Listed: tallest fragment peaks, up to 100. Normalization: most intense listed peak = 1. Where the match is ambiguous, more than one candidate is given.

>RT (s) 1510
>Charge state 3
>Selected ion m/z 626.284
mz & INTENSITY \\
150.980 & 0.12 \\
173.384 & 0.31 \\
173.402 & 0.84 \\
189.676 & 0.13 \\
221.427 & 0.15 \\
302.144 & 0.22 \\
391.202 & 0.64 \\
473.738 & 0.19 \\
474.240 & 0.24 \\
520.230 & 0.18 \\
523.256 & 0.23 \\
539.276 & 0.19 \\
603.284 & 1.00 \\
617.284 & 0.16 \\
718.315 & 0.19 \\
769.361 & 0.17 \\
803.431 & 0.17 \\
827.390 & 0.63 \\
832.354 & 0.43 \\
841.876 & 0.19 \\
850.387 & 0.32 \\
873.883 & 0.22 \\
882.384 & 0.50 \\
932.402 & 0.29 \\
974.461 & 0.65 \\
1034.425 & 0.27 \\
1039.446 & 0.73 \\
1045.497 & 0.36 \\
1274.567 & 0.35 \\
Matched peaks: 391.202 is y3 | 603.284 is y5 | 302.144 is y5++ | 718.315 is y6 | 832.354 is y7 | 882.384 is y15++ | 827.390 is b7 | 974.461 is b8 | 1045.497 is b9 | 523.256 is b9++ | 1274.567 is b11 | 850.387 is y15-CH4SO++
Peptide: ISDRPEEFANDPDPM[Oxidation]K
Confidence in the match: 0.90
Molecular formula: C79H121N21O30S | Calculated monoisotopic mass: 1875.8309 Da | Explained intensity: 55% | Backbone bonds with an ion: 7 of 15 | Source protein: Type I restriction enzyme EcoKI subunit R (FEAC_25670, A0A0D8FR45) | Protein's organism: Ferrimicrobium acidiphilum | Precursor neutral mass: 1875.830 Da | Order not shown by the fragments: S2-E7, P12-D13, P14-K16

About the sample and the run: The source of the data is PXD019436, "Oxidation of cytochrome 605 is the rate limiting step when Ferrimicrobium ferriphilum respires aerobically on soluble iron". The specimen is from Ferrimicrobium acidiphilum DSM 19497. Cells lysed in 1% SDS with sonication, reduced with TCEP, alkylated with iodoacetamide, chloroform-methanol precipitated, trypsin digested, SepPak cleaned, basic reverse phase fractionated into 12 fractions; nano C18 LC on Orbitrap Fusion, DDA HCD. Protease used: trypsin. Data were collected with HCD fragmentation on Orbitrap Fusion.